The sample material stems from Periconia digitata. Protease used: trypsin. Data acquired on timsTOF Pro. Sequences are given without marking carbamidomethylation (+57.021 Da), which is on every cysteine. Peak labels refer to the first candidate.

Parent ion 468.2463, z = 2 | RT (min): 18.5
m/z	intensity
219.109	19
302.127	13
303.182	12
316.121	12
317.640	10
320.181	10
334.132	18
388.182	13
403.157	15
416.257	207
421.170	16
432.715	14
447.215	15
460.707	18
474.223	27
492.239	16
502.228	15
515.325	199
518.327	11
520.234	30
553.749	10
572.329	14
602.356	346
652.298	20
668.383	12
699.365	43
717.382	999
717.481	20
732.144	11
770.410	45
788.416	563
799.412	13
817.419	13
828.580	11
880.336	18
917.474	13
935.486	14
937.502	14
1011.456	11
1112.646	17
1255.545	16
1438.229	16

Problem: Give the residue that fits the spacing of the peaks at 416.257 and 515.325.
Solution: That is a gap of 99.068, so it matches valine (V) (residue mass 99.068).

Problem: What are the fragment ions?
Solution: y_7 = 717.382, y_8 = 788.416, y_6 = 602.356, y_4 = 416.257, y_5 = 515.325, y_8-H2O = 770.410, y_7-H2O = 699.365, b_5 = 520.234, b_2 = 219.109, b_3 = 334.132, a_5 = 492.239, b_4 = 421.170, b_5-H2O = 502.228, b_4-H2O = 403.157, precursor = 935.486, b_3-H2O = 316.121

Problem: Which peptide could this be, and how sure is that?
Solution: FADSVIAGR
Assignment confidence: almost certain

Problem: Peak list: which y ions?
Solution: y4, y5, y6, y7 and y8.

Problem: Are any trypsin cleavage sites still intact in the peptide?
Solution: None present.

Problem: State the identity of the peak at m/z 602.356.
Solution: Identity of m/z 602.356: y_6 - the last 6 residues (SVIAGR), charge 1+.